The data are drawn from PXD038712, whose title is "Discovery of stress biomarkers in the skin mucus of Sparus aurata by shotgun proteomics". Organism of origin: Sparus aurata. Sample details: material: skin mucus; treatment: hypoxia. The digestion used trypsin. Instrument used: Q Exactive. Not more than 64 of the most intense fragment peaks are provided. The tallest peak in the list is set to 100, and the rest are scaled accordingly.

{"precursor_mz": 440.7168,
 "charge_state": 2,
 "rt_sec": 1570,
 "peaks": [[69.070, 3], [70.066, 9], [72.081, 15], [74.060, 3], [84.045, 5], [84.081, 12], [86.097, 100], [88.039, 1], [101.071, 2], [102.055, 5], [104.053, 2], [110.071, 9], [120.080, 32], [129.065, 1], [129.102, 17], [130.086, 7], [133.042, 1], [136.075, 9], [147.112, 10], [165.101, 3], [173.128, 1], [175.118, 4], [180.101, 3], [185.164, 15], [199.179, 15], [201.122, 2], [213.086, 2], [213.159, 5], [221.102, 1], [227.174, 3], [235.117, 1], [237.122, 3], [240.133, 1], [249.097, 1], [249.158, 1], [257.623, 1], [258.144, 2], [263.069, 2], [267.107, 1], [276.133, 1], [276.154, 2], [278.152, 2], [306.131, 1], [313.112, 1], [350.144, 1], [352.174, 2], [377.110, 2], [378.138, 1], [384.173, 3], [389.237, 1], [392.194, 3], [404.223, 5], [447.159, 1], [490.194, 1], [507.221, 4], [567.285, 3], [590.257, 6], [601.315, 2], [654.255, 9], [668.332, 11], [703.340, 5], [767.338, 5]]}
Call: ILM[+15.9949]DNMK
Probability correct: 99%
Calculated mass: 879.4194 Da | Error: -0.4 ppm | Share of listed intensity explained: 55% | Backbone bonds with an ion: 6 of 6 | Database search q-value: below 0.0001 | Protein match: Anterior gradient 2 (AGR2, A0A671U4C8) | Order taken from the database: none
Fragment assignments:
  84.081 immonium K-NH3
  86.097 immonium L/I
  88.039 immonium D
  104.053 immonium M
  129.102 y1-H2O
  130.086 y1-NH3
  147.112 y1
  199.179 a2
  227.174 b2
  263.069 internal-M[+15.9949]D
  278.152 y2
  352.174 y6-CH4SO 2+
  377.110 internal-M[+15.9949]DN
  384.173 y6 2+
  392.194 y3
  490.194 y4-NH3
  507.221 y4
  590.257 y5-CH4SO
  654.255 y5
  703.340 y6-CH4SO
  767.338 y6